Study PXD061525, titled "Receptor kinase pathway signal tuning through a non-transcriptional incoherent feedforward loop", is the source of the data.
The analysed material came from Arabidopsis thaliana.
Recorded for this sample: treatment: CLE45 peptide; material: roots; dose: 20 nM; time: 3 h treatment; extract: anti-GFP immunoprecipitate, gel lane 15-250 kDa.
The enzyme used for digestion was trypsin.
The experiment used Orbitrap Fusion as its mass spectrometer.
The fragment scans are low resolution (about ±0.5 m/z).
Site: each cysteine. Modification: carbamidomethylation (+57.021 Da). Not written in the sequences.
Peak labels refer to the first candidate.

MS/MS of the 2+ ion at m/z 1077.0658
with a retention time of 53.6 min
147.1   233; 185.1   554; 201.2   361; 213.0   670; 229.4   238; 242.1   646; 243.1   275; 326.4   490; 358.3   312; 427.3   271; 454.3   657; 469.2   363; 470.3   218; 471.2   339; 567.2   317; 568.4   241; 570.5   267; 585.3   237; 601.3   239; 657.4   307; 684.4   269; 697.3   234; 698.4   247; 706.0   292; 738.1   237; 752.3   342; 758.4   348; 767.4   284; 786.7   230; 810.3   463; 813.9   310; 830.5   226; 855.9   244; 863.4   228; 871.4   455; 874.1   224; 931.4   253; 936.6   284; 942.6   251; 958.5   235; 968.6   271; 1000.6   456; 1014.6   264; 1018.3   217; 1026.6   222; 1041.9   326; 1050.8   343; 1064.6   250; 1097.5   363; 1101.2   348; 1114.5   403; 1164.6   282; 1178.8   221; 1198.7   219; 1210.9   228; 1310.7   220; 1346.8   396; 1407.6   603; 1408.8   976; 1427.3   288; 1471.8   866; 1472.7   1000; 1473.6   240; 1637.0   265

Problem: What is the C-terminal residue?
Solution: K, that is, lysine.

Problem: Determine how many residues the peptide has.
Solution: Length: 18 residues.

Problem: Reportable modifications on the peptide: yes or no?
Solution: Yes: oxidation on M15.

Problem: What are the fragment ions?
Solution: 147.1 [y1], 570.5 [y4], 657.4 [y5], 758.4 [y6], 871.4 [y7], 1000.6 [y8], 1114.5 [y9], 1471.8 [y12], 213.0 [b2], 326.4 [b3], 454.3 [b4], 185.1 [a2]

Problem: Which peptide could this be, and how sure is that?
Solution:
1. VLLQLDPFLNELTSM(ox)FEK - 0.99

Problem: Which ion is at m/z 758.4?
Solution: m/z 758.4 is assigned as y6, that is, the last 6 residues (TSMFEK), charge 1+.